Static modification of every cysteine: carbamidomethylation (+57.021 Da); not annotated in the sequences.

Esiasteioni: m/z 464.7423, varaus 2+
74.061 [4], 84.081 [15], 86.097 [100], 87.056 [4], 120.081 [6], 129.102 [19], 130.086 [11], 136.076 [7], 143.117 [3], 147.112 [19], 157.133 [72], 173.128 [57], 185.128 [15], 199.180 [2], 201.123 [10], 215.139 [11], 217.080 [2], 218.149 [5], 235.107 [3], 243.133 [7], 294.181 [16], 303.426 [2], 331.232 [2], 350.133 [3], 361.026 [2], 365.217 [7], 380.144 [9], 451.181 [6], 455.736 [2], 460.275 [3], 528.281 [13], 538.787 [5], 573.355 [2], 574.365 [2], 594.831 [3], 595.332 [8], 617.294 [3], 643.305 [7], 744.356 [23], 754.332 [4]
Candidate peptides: {"ALTDYAFK": 0.99}
Mods: none | Precursor mass error: -0.1 ppm | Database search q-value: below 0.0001 | Protein: Ribosomal-protein-serine N-acetyltransferase (BATR1942_00425, A0ABM5LT43) | Protein positions: 115-122
Fragment ions:
74.061 [4] "Imm-T", 84.081 [15] "Imm-K-NH3", 86.097 [100] "Imm-L/I", 87.056 [4] "unknown", 120.081 [6] "Imm-F", 129.102 [19] "y1-H2O", 130.086 [11] "y1-NH3", 136.076 [7] "Imm-Y", 143.117 [3] "unknown", 147.112 [19] "y1", 157.133 [72] "a2", 173.128 [57] "unknown", 185.128 [15] "b2", 199.180 [2] "unknown", 201.123 [10] "unknown", 215.139 [11] "int(LT)", 217.080 [2] "int(TD)", 218.149 [5] "unknown", 235.107 [3] "int(YA)", 243.133 [7] "unknown", 294.181 [16] "y2", 303.426 [2] "unknown", 331.232 [2] "unknown", 350.133 [3] "int(DYA)", 361.026 [2] "unknown", 365.217 [7] "y3", 380.144 [9] "int(TDY)", 451.181 [6] "int(TDYA)", 455.736 [2] "p-H2O 2+", 460.275 [3] "unknown", 528.281 [13] "y4", 538.787 [5] "unknown", 573.355 [2] "unknown", 574.365 [2] "unknown", 594.831 [3] "unknown", 595.332 [8] "unknown", 617.294 [3] "b6-H2O", 643.305 [7] "y5", 744.356 [23] "y6", 754.332 [4] "unknown"

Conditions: The sample comes from Bacillus atrophaeus ATCC 9372. Proteolysis was carried out with trypsin. For these measurements the instrument was Q Exactive HF.